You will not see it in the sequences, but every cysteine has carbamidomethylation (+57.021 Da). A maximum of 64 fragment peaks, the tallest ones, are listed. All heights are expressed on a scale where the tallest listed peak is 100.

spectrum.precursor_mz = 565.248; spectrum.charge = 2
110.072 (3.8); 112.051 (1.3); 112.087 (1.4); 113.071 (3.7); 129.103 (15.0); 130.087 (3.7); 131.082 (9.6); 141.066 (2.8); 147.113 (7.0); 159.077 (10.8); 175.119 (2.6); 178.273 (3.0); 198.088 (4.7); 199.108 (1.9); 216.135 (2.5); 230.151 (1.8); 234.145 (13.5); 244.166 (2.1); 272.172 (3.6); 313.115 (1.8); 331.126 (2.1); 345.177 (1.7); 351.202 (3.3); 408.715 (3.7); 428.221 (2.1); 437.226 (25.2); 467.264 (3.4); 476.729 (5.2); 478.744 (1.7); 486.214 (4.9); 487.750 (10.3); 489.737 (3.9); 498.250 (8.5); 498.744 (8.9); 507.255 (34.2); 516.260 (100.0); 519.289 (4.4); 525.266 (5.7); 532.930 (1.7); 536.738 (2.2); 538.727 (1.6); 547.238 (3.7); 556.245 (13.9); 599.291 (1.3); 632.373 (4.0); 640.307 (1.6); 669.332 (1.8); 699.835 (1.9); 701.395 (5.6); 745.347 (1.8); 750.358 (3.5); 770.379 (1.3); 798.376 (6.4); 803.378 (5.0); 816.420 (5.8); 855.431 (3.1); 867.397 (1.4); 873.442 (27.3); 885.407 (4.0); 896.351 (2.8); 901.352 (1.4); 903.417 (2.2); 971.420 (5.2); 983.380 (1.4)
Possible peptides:
#1 GTGDS[Phospho]LRESK [confident, 99%]
Chemical formula: C41H73N14O21P
Bonds covered: 7 of 9
Neutral mass: 1128.481 Da
What each peak is:
m/z 112.087: Imm-R-NH3
m/z 129.103: y1-H2O
m/z 130.087: y1-NH3
m/z 131.082: a2
m/z 141.066: b2-H2O
m/z 147.113: y1
m/z 159.077: b2
m/z 198.088: b3-H2O
m/z 216.135: y2-H2O
m/z 234.145: y2
m/z 313.115: b4-H2O
m/z 331.126: b4
m/z 345.177: y3-H2O
m/z 351.202: y6-H3PO4++
m/z 408.715: y7-H3PO4++
m/z 437.226: y8-H3PO4++
m/z 486.214: y8++
m/z 487.750: y9-H3PO4++
m/z 516.260: prec-H3PO4++
m/z 519.289: y4
m/z 536.738: y9++
m/z 556.245: prec-H2O++
m/z 632.373: y5
m/z 669.332: b7-H3PO4
m/z 701.395: y6-H3PO4
m/z 798.376: b8-H3PO4
m/z 816.420: y7-H3PO4
m/z 873.442: y8-H3PO4
m/z 885.407: b9-H3PO4
m/z 896.351: b8
m/z 971.420: y8
m/z 983.380: b9

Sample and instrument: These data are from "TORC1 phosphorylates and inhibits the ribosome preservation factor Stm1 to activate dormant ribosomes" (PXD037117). Organisms in this study: Saccharomyces cerevisiae and Homo sapiens. Sample conditions: extract: phosphopeptides (Fe(III)-IMAC enrichment). Data acquired on Orbitrap Fusion Lumos.